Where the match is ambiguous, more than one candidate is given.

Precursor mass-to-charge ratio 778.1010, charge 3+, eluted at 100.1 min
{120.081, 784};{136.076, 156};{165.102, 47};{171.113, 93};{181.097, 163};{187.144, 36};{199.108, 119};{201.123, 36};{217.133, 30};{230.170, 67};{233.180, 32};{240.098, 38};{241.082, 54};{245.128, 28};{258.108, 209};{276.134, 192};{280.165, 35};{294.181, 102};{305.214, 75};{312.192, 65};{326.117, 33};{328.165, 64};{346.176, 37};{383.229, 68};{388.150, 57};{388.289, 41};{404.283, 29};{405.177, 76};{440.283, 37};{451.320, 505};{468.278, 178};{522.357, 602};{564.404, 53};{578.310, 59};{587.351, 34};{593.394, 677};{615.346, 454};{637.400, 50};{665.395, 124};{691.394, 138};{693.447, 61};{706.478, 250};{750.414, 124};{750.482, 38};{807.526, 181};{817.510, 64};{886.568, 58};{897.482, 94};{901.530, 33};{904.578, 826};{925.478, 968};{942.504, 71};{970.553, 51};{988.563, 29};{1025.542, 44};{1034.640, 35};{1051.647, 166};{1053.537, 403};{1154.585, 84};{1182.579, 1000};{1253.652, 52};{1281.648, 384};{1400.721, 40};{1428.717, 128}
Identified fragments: y(1)+ +K[TMTpro] = 451.320, y(2)+ +A = 522.357, y(3)+ +A = 593.394, y(4)+ +L = 706.478, y(5)+ +T = 807.526, y(6)+ +P = 904.578, y(7)+ +F = 1051.647, b(1)+ +[TMTpro]-Y = 468.278, b(2)+ +F = 615.346, b(4)+ +YF = 925.478, b(5)+ +Q = 1053.537, b(6)+ +E = 1182.579, b(7)+ +V = 1281.648, b(8)+ +F = 1428.717, y(6)-H2O+ = 886.568, a(1)+ = 440.283, a(2)+ = 587.351, a(3)+ = 750.414, a(4)+ = 897.482, a(5)+ = 1025.542, a(6)+ = 1154.585, a(7)+ = 1253.652, a(8)+ = 1400.721, int(PT-CO) = 171.113, int(PT-H2O) = 181.097, int(PT) = 199.108, int(FP-CO) = 217.133, int(QE-H2O) = 240.098, int(FP) = 245.128, int(QE) = 258.108, int(FQ) = 276.134, int(PTL-H2O) = 294.181, int(PTL) = 312.192, int(FPT-H2O) = 328.165, int(FPT) = 346.176, int(PTLA) = 383.229, int(FQE) = 405.177, Imm-F = 120.081, Imm-Y = 136.076, cleaved tag = 305.214
Suggested sequence: [TMTpro]-YFYFQEVFPTLAAK[TMTpro] (99%)
Modifications: a TMTpro tag on the N-terminus and a TMTpro tag on K14 | Share of listed intensity explained: 88% | Bonds covered: 12 of 13 | Source protein: Programmed cell death 6-interacting protein (Pdcd6ip, Q9QZA2) | Neutral mass: 2331.281 Da

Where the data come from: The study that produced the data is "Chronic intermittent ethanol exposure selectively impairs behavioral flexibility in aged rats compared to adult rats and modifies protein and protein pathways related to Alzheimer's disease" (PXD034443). In terms of species, the sample is from Rattus norvegicus. Sample details: material: hippocampus; time: young adult (8 weeks old at start); tmt mix: ethanol gavage and water gavage rats; fraction: 21. Protein digestion was performed with trypsin. Recorded on Q Exactive HF.